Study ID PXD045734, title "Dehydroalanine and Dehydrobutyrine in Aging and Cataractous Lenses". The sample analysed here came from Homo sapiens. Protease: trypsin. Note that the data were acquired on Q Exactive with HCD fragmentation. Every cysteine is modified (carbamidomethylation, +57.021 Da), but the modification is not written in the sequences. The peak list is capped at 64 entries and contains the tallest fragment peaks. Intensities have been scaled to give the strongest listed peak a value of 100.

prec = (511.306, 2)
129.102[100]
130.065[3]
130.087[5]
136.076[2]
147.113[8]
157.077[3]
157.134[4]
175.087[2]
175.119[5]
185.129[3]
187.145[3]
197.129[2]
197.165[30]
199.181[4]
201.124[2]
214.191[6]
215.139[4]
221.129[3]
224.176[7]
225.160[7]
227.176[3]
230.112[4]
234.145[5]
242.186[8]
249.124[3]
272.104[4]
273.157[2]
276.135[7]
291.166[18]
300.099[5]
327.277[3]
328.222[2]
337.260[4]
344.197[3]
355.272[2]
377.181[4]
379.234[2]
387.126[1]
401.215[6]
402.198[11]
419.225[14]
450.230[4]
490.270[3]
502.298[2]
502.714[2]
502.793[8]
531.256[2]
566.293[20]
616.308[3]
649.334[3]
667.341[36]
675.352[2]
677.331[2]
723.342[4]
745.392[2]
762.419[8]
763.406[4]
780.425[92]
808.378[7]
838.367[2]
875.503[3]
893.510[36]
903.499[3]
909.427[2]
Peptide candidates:
1) KILTFQGSK: secure
Modified residues: none; Formula: C47H80N12O13; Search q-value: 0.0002; Observed mass: 1020.597 Da; Order not shown by the fragments: none
Fragment matches: 129.102 y1-H2O | 130.087 y1-NH3 | 147.113 y1 | 187.145 internal-LT-CO | 197.129 internal-LT-H2O | 199.181 internal-IL-CO | 214.191 a2 | 215.139 internal-LT | 221.129 internal-TF-CO | 224.176 b2-H2O | 225.160 b2-NH3 | 227.176 internal-IL | 234.145 y2 | 242.186 b2 | 249.124 internal-TF | 273.157 y3-H2O | 276.135 internal-FQ | 291.166 y3 | 327.277 a3 | 328.222 internal-ILT | 337.260 b3-H2O | 355.272 b3 | 377.181 internal-TFQ | 401.215 y4-H2O | 402.198 y4-NH3 | 419.225 y4 | 490.270 internal-LTFQ | 502.298 parent-H2O^2+ | 502.793 parent-NH3^2+ | 566.293 y5 | 649.334 y6-H2O | 667.341 y6 | 762.419 y7-H2O | 763.406 y7-NH3 | 780.425 y7 | 875.503 b8 | 893.510 y8